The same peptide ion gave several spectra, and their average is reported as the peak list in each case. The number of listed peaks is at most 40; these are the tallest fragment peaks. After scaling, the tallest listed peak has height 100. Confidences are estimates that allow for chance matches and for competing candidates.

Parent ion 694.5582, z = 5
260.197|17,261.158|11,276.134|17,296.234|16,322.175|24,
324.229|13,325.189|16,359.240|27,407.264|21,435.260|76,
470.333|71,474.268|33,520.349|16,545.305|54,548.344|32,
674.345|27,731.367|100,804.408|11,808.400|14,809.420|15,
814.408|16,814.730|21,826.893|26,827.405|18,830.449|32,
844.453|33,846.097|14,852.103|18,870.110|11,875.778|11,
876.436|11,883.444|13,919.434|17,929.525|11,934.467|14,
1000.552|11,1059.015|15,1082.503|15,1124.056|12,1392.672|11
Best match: EVASDRYTGALLDHSGGHIHPLNLAIGEADAIR
Chance of being right: 0.90
Modifications: none; Protein's organism: Escherichia coli
Labelled peaks:
260.197|17 unassigned,261.158|11 unassigned,276.134|17 unassigned,296.234|16 unassigned,322.175|24 unassigned,
324.229|13 unassigned,325.189|16 internal PLN,359.240|27 y3,407.264|21 unassigned,435.260|76 unassigned,
470.333|71 unassigned,474.268|33 y4,520.349|16 unassigned,545.305|54 y5,548.344|32 unassigned,
674.345|27 y6,731.367|100 y7,804.408|11 unassigned,808.400|14 b15(2+),809.420|15 unassigned,
814.408|16 b23(3+),814.730|21 b23(3+) isotope,826.893|26 unassigned,827.405|18 unassigned,830.449|32 unassigned,
844.453|33 y8,846.097|14 unassigned,852.103|18 b24(3+),870.110|11 unassigned,875.778|11 b25(3+),
876.436|11 unassigned,883.444|13 unassigned,919.434|17 unassigned,929.525|11 unassigned,934.467|14 unassigned,
1000.552|11 unassigned,1059.015|15 b20(2+),1082.503|15 unassigned,1124.056|12 unassigned,1392.672|11 unassigned

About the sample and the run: Sample origin: Escherichia coli. Fragmentation was carried out by HCD.